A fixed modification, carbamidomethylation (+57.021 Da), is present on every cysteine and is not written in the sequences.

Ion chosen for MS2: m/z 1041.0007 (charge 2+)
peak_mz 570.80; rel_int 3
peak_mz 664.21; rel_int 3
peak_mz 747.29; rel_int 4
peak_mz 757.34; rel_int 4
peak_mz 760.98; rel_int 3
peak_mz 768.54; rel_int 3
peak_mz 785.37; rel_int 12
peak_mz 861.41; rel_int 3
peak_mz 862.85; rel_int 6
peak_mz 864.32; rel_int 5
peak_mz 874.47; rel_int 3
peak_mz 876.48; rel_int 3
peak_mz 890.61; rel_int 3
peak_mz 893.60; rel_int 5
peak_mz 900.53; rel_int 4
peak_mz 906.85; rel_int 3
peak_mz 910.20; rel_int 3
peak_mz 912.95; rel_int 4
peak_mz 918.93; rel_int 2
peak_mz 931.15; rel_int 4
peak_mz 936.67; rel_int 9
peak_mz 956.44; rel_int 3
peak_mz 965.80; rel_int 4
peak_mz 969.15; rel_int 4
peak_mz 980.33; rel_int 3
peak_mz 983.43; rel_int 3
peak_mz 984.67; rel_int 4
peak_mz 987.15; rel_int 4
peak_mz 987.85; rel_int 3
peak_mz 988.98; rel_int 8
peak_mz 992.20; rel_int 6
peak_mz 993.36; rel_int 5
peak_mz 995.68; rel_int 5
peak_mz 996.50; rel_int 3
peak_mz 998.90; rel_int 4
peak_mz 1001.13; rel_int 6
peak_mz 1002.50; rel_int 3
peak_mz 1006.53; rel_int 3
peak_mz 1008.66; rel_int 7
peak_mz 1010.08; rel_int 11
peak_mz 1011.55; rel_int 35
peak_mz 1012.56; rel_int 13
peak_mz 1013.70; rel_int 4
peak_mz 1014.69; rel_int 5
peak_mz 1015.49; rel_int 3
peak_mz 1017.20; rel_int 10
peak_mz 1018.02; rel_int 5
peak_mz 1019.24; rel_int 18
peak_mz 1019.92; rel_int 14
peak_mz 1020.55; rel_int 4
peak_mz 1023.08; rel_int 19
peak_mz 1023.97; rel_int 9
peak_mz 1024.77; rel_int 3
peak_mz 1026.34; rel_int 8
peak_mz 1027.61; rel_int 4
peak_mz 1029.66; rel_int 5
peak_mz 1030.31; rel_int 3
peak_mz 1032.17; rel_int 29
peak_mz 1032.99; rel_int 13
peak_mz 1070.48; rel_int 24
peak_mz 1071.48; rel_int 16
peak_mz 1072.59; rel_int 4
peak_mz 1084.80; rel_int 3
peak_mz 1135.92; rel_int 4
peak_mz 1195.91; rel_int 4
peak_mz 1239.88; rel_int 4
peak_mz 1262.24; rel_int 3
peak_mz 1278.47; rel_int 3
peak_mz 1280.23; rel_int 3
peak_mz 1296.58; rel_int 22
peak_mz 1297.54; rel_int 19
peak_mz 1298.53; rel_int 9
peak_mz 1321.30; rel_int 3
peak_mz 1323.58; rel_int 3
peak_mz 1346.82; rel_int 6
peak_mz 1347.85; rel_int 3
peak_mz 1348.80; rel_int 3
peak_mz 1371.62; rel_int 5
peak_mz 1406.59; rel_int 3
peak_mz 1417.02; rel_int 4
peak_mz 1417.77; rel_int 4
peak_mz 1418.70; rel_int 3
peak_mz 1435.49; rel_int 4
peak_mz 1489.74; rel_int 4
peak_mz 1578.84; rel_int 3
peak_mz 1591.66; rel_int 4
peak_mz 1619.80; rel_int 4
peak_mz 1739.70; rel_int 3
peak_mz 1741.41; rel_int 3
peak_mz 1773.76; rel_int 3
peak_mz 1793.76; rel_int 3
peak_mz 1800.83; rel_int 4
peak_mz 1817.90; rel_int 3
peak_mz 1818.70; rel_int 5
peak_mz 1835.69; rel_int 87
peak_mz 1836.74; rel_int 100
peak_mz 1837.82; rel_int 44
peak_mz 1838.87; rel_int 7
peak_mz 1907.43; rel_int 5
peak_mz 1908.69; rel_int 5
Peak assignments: 1070.48: y10+, 1296.58: y12+, 785.37: b9+, 1011.55: b11+, 1417.77: b15+, 1619.80: b17+, 1835.69: b19+, 1278.47: y12-H2O+, 768.54: b9-NH3+, 1817.90: b19-H2O+, 757.34: a9+, 1032.17: prec-H2O++, 1012.56: b11+ M+1, 1071.48: y10+ M+1, 1297.54: y12+ M+1, 1418.70: b15+ M+1, 1836.74: b19+ M+1
Putative peptide: GSGGVTVARPEGFMAAMTDAR - confident, 99%
PTMs: none | Formula: C86H141N27O29S2 | Calculated mass: 2079.9830 Da | Intensity explained: 46% | Measured neutral mass: 2079.987 Da | Order not fixed by the main ion series: G1-R9, P10-E11, G12-A15, A16-M17, T18-D19, A20-R21

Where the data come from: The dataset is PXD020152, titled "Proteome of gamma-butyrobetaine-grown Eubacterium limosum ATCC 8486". The biological source of the sample is Eubacterium limosum. The sample: strain: ATCC 8486; genome: CP019962.1; material: cells; treatment: gamma-butyrobetaine as growth substrate; dose: 50 mM; medium: defined anaerobic low salt medium. Digestion of the proteins employed trypsin. Analysis was carried out on Orbitrap Fusion. Fragment tolerance: 0.5 m/z.